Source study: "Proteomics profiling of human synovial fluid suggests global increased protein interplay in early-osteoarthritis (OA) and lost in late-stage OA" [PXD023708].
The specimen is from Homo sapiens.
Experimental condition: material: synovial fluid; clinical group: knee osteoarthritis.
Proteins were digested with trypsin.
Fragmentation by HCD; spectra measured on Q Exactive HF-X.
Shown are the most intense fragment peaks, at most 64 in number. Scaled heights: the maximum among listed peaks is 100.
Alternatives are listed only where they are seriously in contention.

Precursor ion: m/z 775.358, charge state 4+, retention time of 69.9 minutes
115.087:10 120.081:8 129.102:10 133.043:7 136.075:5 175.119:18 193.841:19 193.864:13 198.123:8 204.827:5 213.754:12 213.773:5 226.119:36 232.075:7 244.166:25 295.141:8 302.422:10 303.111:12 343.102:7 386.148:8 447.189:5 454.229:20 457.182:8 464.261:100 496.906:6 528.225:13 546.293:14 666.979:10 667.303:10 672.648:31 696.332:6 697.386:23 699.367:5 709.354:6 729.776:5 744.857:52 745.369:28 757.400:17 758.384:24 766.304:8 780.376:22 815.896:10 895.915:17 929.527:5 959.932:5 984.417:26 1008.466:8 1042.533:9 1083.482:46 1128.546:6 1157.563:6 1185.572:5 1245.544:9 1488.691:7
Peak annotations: y2 at 244.17, y6 at 697.39, y9 at 1042.53, y10 at 1157.56, y12^2+ at 696.33, y13 at 1488.69, y13^2+ at 744.86, y13^3+ at 496.91, y14^2+ at 780.38, y15^2+ at 815.90, y16^2+ at 895.92, y17^2+ at 959.93, y18^2+ at 1008.47, y18^3+ at 672.65, b4 at 546.29, b5 at 709.35, b7 at 984.42, b8 at 1083.48, y1-18 at 129.10, int. PQ-28 at 198.12, int. PQ at 226.12, int. C[Carbamidomethyl]A at 232.08, int. C[Carbamidomethyl]AA at 303.11, int. PQC[Carbamidomethyl] at 386.15, int. PSFD at 447.19, int. PQVE at 454.23, int. PQC[Carbamidomethyl]A at 457.18, int. PQC[Carbamidomethyl]AA at 528.23, immonium F at 120.08, immonium C(cam) at 133.04, immonium Y at 136.08
Hits:
1) [Delta:H(2)C(2)]-KLYDYC[Carbamidomethyl]DVPQC[Carbamidomethyl]AAPSFDC[Carbamidomethyl]GKPQVEPK | toss-up